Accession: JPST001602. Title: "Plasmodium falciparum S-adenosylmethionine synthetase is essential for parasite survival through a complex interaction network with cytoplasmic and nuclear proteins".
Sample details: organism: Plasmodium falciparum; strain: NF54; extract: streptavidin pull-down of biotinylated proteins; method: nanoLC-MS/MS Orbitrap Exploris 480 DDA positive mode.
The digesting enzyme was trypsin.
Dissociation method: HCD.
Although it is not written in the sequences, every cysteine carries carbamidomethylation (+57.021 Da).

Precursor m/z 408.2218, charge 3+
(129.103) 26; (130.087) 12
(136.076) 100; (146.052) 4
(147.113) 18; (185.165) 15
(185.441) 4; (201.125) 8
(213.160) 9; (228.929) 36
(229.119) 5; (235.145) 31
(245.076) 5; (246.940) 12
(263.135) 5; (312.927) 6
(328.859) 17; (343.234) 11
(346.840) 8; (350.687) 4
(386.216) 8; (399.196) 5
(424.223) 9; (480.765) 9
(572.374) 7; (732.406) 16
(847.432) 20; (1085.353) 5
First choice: YVLDCTKPVK (99%)
Modifications: only the fixed ones | Chemical formula: C55H91N13O16S | Monoisotopic mass: 1221.6427 Da | Cleavages seen: 6 of 9 | Residues whose order the peaks leave open: Y1-V2, T6-K7, P8-V9
Fragment ions: Imm-Y = 136.076, a2 = 235.145, y1-H2O = 129.103, y7 = 847.432, y1 = 147.113, y6 = 732.406, int VL-CO = 185.165, y1-NH3 = 130.087, y3 = 343.234, y8^2 = 480.765, int VL = 213.160, y7^2 = 424.223, int LD-CO = 201.125, y5 = 572.374, int LD = 229.119, b2 = 263.135